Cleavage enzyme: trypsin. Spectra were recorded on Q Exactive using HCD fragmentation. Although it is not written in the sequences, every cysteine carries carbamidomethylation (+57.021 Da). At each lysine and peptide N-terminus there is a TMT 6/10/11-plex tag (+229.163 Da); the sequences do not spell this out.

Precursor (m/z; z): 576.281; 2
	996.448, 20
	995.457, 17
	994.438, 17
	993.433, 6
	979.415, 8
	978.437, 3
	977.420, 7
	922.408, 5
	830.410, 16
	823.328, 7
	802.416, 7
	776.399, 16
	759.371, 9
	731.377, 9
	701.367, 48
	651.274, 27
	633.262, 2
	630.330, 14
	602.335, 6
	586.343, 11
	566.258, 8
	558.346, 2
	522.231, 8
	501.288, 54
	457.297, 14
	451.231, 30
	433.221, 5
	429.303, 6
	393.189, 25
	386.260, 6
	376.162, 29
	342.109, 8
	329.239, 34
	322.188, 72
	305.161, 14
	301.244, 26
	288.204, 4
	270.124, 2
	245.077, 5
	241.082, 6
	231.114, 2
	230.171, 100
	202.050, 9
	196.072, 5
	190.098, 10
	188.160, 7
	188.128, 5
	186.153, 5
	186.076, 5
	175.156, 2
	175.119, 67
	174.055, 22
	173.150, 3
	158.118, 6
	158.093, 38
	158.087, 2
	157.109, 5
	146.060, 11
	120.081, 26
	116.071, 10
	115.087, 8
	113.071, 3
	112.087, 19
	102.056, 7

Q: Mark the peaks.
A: y1 (175.119), y2 (393.189), y3 (522.231), y4 (651.274), y6 (823.328), b1 (329.239), b2 (386.260), b3 (501.288), b4 (630.330), b5 (759.371), y1-H2O (157.109), y1-NH3 (158.093), y2-NH3 (376.162), y4-H2O (633.262), a1 (301.244), a4 (602.335), a5 (731.377), E immonium (102.056), R-NH3 immonium (112.087), cleaved tag (230.171)

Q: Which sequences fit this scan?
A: VGDEEW(+31.99)R
Certainty: very likely, 90%